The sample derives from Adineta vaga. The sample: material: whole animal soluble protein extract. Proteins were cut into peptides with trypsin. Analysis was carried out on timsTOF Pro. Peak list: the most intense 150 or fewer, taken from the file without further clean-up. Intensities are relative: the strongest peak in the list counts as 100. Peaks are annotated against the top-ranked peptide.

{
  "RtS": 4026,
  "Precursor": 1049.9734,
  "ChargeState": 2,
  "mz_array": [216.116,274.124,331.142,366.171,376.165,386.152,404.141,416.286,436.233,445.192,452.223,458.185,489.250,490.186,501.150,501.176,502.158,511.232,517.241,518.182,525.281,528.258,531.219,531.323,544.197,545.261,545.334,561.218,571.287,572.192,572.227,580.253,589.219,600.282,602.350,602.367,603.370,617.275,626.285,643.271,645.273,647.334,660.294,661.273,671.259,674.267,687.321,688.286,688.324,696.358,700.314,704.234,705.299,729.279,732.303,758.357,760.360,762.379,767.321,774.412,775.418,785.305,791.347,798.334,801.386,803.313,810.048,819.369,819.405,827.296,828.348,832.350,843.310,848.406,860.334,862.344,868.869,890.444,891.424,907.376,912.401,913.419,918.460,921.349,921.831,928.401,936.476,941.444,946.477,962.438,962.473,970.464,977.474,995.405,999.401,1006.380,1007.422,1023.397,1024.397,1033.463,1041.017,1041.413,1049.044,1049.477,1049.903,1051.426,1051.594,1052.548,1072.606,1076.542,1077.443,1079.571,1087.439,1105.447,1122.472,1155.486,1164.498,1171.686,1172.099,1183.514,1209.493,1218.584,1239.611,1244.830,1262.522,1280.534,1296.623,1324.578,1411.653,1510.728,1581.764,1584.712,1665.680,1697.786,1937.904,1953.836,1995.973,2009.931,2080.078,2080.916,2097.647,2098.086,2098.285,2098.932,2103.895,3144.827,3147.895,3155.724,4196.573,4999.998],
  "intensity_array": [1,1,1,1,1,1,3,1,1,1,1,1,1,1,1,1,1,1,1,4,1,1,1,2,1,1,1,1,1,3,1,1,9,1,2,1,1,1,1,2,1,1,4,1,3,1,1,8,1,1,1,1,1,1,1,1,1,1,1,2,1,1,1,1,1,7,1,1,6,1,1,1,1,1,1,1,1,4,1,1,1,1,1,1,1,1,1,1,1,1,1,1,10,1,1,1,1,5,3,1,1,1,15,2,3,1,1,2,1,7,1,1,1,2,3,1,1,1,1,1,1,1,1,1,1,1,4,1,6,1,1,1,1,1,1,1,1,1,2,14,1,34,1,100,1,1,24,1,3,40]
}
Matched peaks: 416.29 -> y4+, 602.35 -> y6+ +AD, 762.38 -> y7+ +C[+57.0215], 819.41 -> y8+ +G, 890.44 -> y9+ +A, 977.47 -> y10+ +S, 1076.54 -> y11+ +V, 1239.61 -> y12+ +Y, 1296.62 -> y13+ +G, 1411.65 -> y14+ +D, 1510.73 -> y15+ +V, 1581.76 -> y16+ +A, 848.41 -> y17++ +N, 941.44 -> y18++ +W, 404.14 -> b3+ +C[+57.0215]GW, 518.18 -> b4+ +N, 589.22 -> b5+ +A, 688.29 -> b6+ +V, 803.31 -> b7+ +D, 860.33 -> b8+ +G, 1023.40 -> b9+ +Y, 1122.47 -> b10+ +V, 1209.49 -> b11+ +S, 1280.53 -> b12+ +A, 801.39 -> y8-H2O+, 501.15 -> b4-NH3+, 572.19 -> b5-NH3+, 671.26 -> b6-NH3+, 785.31 -> b7-H2O+, 843.31 -> b8-NH3+, 1006.38 -> b9-NH3+, 1105.45 -> b10-NH3+, 1262.52 -> b12-H2O+, 490.19 -> a4+, 660.29 -> a6+, 995.41 -> a9+, 2098.93 -> parent+, 1024.40 -> b9+ M+1
Possible identities:
1. C[+57.0215]GWNAVDGYVSAGC[+57.0215]ADGLVK	99%
Modifications: carbamidomethylation on C1 and carbamidomethylation on C14
Molecular formula: C89H135N25O30S2
Theoretical neutral mass: 2097.9248 Da
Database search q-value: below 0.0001
Residues whose order the peaks leave open: C1-G2, A15-D16, G17-K20